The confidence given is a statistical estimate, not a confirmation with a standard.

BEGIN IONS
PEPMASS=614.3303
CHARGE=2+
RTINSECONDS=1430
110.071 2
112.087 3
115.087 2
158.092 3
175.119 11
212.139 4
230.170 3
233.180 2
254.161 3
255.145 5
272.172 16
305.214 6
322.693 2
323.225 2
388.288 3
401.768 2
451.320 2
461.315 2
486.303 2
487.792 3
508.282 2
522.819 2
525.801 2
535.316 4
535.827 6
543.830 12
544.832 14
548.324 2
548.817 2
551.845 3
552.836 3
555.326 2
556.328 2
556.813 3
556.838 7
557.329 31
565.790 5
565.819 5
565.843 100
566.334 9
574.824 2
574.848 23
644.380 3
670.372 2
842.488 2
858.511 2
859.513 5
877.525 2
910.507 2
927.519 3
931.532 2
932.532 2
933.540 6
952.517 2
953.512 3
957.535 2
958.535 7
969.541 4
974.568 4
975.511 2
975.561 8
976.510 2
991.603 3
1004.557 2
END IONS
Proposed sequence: [TMTpro]-RNS[Phospho]LTPR
Posterior probability: 90%
Modified residues: a TMTpro tag on the N-terminus and phosphorylation on S3
Calculated mass: 1226.6457 Da
Precursor error: +0.3 ppm
Matched intensity: 15%
Cleavages seen: 4 of 6
From protein: E3 ubiquitin-protein ligase TRIM36 (TRIM36, Q9NQ86)
Location: 103-109
Species: Homo sapiens
Measured neutral mass: 1226.646 Da
Stretches of unproven order: N2-S3, L4-T5
Peak labels:
272.172	y2
175.119	y1
305.214	whole tag
255.145	y2-NH3
644.380	b3-H3PO4
112.087	imm(R-NH3)
254.161	y2-H2O
158.092	y1-NH3
461.315	b1
858.511	b5-H3PO4
555.326	y5-H3PO4
486.303	y4

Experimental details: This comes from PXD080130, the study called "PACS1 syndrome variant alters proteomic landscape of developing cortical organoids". Organism(s): Homo sapiens. Enzyme: trypsin. Mass spectrometer: Orbitrap Fusion Lumos. Fragmentation method: HCD.